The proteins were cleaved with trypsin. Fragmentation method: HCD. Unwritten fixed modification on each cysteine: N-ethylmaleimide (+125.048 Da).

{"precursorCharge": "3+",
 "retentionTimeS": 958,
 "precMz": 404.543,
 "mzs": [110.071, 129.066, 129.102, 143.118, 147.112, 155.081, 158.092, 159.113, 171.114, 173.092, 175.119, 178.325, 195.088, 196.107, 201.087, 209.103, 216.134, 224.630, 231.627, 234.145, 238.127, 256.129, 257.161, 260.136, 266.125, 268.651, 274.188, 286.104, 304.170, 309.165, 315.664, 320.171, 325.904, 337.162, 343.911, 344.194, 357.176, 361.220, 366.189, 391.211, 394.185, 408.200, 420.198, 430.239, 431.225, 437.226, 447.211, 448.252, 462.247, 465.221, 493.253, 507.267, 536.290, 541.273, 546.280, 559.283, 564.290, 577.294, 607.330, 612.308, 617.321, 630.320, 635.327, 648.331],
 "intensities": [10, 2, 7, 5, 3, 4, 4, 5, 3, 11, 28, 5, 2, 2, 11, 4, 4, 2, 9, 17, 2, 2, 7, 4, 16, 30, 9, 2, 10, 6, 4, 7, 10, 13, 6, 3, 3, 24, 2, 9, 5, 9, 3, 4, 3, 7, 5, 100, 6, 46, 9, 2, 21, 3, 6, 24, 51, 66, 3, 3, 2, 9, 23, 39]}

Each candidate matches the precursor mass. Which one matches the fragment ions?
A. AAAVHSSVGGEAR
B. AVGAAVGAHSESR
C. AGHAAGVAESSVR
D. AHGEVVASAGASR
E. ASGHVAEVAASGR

The answer is C, AGHAAGVAESSVR. Count of matched b and y ions: 1 for A, 2 for B, 14 for C, 3 for D and 2 for E.

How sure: firm, 99%
Peak annotations: immonium H = 110.071, b2 = 129.066, int(VA-CO) = 143.118, y1-NH3 = 158.092, int(VA) = 171.114, int(AE-CO) = 173.092, y1 = 175.119, int(GH) = 195.088, int(AE) = 201.087, int(HA) = 209.103, y4^2 = 224.630, a3 = 238.127, y2-NH3 = 257.161, b3 = 266.125, y2 = 274.188, b8-H2O^2 = 309.165, y6-H2O^2 = 315.664, b4 = 337.162, y3-NH3 = 344.194, int(GVAE) = 357.176, y3 = 361.220, b5 = 408.200, y4-H2O = 430.239, y4-NH3 = 431.225, a6 = 437.226, b6-H2O = 447.211, y4 = 448.252, b6 = 465.221, b7-H2O = 546.280, y5-H2O = 559.283, b7 = 564.290, y5 = 577.294, a8 = 607.330, b8-H2O = 617.321, y6-H2O = 630.320, b8 = 635.327, y6 = 648.331